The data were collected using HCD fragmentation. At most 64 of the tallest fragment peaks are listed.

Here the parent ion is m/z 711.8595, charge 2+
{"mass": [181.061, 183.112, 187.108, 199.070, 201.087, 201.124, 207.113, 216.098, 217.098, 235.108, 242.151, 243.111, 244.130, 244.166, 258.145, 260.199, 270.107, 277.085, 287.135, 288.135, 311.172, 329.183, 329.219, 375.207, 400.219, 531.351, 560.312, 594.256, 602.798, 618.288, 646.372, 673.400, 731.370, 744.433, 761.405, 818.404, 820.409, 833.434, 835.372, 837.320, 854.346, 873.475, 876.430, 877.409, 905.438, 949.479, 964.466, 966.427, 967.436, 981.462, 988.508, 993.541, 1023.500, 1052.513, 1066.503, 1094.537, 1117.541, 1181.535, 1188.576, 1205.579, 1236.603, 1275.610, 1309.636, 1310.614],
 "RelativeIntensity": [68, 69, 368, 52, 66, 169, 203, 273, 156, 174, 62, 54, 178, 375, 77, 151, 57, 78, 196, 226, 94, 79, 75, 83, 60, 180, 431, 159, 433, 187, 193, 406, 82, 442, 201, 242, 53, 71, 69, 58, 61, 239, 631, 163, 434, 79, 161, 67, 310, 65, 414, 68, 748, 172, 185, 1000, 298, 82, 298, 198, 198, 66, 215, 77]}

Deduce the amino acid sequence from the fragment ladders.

The precursor ion (m/z 711.8595, charge 2+) has a neutral mass of 1421.704 Da.

We read the y series from the C-terminus, starting from water plus a proton (19.018):
y2 260.199: +241.181 = a mass that would fit K + L/I
y? 531.351: +271.152 = residues left unassigned
y? 646.372: +115.021 = D
y? 761.405: +115.033 = D
y? 876.430: +115.025 = D
y? 1023.500: +147.070 = F
y? 1094.537: +71.037 = A
y? 1309.636: +215.099 = a mass that would fit N + T, or Q + S
From the last y ion to the whole peptide (MH+): 113.08 = L/I

We read the b series from the N-terminus, starting from a proton (1.007):
b2 201.124: +200.117 = a mass that would fit L/I + S, or T + V
b3 329.183: +128.059 = Q
b4 400.219: +71.036 = A

Between the cleavages of b 201.124 and y 1309.636, by the precursor mass: 87.04 = S

Partial sequence: LSQAFDDD<gap 271.152><gap 241.181>. I and L are not distinguished.

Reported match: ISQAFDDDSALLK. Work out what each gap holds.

SAL accounts for the 271.152 gap (calc. 271.153).
LK accounts for the 241.181 gap (calc. 241.179).
Total: 1421.704 Da calculated, 1421.704 Da from the precursor.

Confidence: 0.99
Explained peaks: b2-H2O = 183.112, b2 = 201.124, y2 = 260.199, int SQA = 287.135, b3-H2O = 311.172, b3 = 329.183, b4 = 400.219, y5 = 531.351, y11-H2O++ = 602.798, y6 = 646.372, y7 = 761.405, y8 = 876.430, y9 = 1023.500, y10 = 1094.537, y11-NH3 = 1205.579, y12 = 1309.636